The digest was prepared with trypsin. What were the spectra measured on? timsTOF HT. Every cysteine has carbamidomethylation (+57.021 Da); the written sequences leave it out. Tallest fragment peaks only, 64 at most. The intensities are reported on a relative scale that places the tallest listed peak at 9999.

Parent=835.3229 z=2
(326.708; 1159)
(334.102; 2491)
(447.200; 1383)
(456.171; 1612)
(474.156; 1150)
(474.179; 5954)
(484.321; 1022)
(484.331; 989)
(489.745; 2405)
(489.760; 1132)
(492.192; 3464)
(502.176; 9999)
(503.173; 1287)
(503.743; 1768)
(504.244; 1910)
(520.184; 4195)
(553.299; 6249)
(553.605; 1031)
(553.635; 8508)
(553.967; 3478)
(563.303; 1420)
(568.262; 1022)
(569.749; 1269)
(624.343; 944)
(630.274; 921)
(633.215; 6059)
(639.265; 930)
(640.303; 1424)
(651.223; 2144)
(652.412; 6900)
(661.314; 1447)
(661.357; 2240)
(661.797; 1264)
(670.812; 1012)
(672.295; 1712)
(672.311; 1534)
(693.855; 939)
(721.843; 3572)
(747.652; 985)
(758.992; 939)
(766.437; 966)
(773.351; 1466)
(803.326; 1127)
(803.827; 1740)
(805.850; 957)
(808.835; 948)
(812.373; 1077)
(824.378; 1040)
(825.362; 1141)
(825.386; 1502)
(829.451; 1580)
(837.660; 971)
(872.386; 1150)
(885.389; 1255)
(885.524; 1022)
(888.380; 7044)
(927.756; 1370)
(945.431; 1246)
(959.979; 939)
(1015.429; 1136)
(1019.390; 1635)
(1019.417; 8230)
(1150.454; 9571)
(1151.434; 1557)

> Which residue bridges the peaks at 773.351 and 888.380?
It works out to 115.029, which fits aspartate (D) (residue mass 115.027).

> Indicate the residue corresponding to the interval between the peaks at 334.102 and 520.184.
That is a gap of 186.082, so it matches tryptophan (W) (residue mass 186.079).

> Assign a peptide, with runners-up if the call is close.
EM(ox)GWMMDTYSM(ox)QK
Confidence: almost certain

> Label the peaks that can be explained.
[(334.102, "b(3)"), (492.192, "a(4)"), (502.176, "b(4)-18"), (520.184, "b(4)"), (633.215, "b(5)-18"), (651.223, "b(5)"), (672.295, "y(5)"), (773.351, "y(6)"), (824.378, "y(7)-64"), (888.380, "y(7)"), (1019.417, "y(8)"), (1150.454, "y(9)")]

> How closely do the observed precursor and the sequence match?
We calculate m/z 835.3219, so the error is +1.2 ppm.

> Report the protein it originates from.
Glutamate dehydrogenase (NEF87_004432, A0ABY6HZ48), residues 153 to 165.